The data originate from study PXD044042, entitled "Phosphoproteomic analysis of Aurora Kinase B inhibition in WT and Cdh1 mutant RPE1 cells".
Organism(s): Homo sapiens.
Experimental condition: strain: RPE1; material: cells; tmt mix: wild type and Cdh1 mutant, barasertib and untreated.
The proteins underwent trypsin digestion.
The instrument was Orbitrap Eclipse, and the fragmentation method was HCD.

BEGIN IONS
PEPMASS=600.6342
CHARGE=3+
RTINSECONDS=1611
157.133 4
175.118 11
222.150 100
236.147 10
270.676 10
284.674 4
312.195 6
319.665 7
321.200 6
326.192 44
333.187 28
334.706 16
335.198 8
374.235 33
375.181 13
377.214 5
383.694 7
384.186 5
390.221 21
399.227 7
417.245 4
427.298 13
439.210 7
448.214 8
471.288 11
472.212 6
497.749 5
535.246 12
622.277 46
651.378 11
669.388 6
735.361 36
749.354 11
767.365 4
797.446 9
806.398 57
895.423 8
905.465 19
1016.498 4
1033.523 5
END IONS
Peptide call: (+304.21)-S(+79.97)PPTQVAISSDSAR
ID confidence: confident, 99%
PTMs: a TMTpro tag on the N-terminus and phosphorylation on S1 | Theoretical neutral mass: 1798.8787 Da | Error: +1.1 ppm | Share of listed intensity explained: 45% | Bonds covered: 10 of 13 | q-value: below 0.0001 | Protein's organism: Homo sapiens | Order not fixed by the main ion series: P2-T4, S12-A13
Fragment assignments: 175.118 [y1] | 333.187 [y3] | 448.214 [y4] | 535.246 [y5] | 622.277 [y6] | 735.361 [y7] | 806.398 [y8] | 905.465 [y9] | 1033.523 [y10] | 472.212 [b1] | 767.365 [b4] | 895.423 [b5] | 1016.498 [y10-NH3] | 471.288 [b2-H3PO4] | 669.388 [b4-H3PO4] | 749.354 [b4-H2O] | 797.446 [b5-H3PO4]